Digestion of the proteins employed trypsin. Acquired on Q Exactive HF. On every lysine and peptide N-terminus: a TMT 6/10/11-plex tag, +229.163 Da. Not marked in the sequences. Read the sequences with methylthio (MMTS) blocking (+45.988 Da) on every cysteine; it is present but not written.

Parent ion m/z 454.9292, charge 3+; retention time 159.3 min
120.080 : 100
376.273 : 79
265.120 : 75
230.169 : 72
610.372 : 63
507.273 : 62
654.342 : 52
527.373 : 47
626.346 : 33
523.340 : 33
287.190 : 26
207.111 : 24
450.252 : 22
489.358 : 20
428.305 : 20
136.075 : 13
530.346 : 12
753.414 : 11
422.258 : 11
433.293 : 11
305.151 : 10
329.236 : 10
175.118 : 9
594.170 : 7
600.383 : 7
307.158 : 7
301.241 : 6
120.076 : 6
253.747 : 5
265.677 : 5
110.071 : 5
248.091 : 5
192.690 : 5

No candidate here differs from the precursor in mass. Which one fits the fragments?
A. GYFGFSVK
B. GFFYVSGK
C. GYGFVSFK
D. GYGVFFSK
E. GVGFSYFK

C, GYGFVSFK. b and y ions with a match: 4 for A, 3 for B, 8 for C, 6 for D and 3 for E.

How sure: firm, 99%
Marked peaks:
y1 376.273
y2 523.340
y3 610.372
b1 287.190
b2 450.252
b3 507.273
b4 654.342
b5 753.414
a2 422.258
a4 626.346
imm(F) 120.080
imm(Y) 136.075
tag ion 230.169